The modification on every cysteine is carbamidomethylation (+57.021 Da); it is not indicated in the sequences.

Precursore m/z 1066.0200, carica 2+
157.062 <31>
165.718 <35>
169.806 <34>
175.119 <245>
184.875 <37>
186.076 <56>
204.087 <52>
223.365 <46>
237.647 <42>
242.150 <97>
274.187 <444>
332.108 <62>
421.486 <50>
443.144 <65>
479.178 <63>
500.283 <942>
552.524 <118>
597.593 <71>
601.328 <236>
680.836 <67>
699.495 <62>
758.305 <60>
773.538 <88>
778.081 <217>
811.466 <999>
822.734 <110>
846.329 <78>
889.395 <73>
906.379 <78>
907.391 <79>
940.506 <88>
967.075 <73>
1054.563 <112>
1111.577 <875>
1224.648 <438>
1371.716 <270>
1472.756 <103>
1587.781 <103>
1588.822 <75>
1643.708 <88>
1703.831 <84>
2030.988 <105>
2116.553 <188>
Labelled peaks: 175.119 -> y1 +R, 274.187 -> y2 +V, 500.283 -> y4 +PE, 601.328 -> y5 +T, 811.466 -> y7 +PL, 940.506 -> y8 +E, 1054.563 -> y9 +N, 1111.577 -> y10 +G, 1224.648 -> y11 +I, 1371.716 -> y12 +F, 1472.756 -> y13 +T, 1587.781 -> y14 +D, 906.379 -> b8, 242.150 -> int LQ, 332.108 -> int DDT, 479.178 -> int DDTF
Peptide call: ADLQDDTFIGNEPLTPEVR with an M+1 precursor - 90%
PTMs: none | Calculated mass: 2129.0277 Da | Explained intensity: 71% | Neutral mass: 2130.025 Da (M+1 peak)

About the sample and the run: Material from Homo sapiens was analysed. Sample details: material: monocyte culture supernatant (secretome); method: SDS-PAGE in-gel digest, nanoLC-MS/MS Q Exactive HCD, label-free. Peptides were generated by digestion with trypsin. Dissociation method: HCD.